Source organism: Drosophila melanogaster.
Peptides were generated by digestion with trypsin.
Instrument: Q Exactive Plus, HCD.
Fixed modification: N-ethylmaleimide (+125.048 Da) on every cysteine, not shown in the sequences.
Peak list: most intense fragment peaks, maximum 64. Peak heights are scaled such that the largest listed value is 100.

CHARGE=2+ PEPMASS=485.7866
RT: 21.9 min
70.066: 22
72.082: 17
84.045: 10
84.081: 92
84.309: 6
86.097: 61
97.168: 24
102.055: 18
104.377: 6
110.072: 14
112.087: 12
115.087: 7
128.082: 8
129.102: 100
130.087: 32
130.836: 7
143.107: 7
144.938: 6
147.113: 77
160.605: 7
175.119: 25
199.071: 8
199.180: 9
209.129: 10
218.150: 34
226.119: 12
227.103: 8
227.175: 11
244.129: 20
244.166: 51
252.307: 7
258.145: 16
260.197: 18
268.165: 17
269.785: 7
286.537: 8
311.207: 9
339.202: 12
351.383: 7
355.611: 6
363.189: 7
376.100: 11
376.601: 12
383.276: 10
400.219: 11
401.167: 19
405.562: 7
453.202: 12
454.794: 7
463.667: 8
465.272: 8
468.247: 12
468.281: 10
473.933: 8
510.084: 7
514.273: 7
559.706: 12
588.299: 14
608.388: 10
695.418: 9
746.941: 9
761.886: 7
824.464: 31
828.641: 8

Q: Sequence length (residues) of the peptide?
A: The peptide is 8 residues long.

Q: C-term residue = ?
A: Lysine, symbol K.

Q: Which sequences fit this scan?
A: ILRPQSEK
Confidence: probable
Also possible: none in contention

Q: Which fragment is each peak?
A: 147.113 y1 +K; 363.189 y3 +SE; 588.299 y5 +PQ; 227.175 b2 +IL; 383.276 b3 +R; 608.388 b5 +PQ; 695.418 b6 +S; 824.464 b7 +E; 129.102 y1-H2O; 130.087 y1-NH3; 258.145 y2-H2O; 199.180 a2; 70.066 Imm-P; 84.045 Imm-E-H2O; 84.081 Imm-K-NH3; 86.097 Imm-L/I; 102.055 Imm-E; 112.087 Imm-R-NH3

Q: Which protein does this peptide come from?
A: Cell division cycle 5, isoform A (Cdc5, Q9W0R0), residues 557 to 564.